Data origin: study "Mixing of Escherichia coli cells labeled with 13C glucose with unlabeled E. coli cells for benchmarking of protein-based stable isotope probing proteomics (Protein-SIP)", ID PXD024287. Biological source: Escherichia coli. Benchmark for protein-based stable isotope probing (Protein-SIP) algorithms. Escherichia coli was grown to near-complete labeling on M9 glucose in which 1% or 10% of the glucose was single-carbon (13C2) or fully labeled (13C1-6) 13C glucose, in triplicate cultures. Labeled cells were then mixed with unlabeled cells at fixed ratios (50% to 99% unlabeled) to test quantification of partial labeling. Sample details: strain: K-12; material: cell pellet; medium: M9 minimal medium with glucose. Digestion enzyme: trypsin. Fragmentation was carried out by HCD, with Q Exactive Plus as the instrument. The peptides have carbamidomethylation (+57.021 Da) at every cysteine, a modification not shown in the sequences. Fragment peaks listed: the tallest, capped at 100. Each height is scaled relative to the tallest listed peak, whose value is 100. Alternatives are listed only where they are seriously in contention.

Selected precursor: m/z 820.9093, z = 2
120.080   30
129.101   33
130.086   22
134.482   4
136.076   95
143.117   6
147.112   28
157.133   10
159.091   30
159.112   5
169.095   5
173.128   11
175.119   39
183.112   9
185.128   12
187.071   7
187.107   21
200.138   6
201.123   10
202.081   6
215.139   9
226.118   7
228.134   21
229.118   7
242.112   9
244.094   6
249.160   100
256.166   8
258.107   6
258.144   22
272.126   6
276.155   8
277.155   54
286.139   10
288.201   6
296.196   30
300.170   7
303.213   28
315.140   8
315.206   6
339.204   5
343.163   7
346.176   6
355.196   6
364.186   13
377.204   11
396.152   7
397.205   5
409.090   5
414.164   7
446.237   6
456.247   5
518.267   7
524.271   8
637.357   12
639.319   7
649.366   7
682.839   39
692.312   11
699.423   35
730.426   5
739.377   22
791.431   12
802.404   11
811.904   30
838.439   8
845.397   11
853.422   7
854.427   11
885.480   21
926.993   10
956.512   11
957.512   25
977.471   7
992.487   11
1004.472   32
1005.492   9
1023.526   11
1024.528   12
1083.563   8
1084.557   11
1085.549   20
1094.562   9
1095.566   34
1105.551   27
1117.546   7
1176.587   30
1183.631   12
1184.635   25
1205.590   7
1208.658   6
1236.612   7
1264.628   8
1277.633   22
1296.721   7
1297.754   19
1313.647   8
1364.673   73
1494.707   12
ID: YLSTALFADLFTEK with a sodium ion in place of a proton (+21.982 Da) (unlocalised), 90%
Protein: Cysteine synthase A (cysK, P0ABK6)
Location: 306-319
Measured neutral mass: 1639.804 Da
Peak identities: 120.080 imm(F), 129.101 y1-H2O, 130.086 y1-NH3, 136.076 imm(Y), 147.112 y1, 157.133 AL-CO internal, 173.128 LS-CO internal, 183.112 LS-H2O internal, 185.128 AL internal, 201.123 LS internal, 249.160 a2, 258.144 y2-H2O, 276.155 y2, 277.155 b2, 346.176 b3-H2O, 364.186 b3, 377.204 y3, 518.267 b5-H2O, 524.271 y4, 637.357 y5, 639.319 y11^2, 649.366 b6, 682.839 y12^2, 739.377 y13^2, 811.904 p-H2O^2, 845.397 y7, 992.487 y8, 1004.472 b9, 1105.551 y9, 1117.546 b10, 1176.587 y10, 1264.628 b11, 1277.633 y11, 1364.673 y12, 1494.707 b13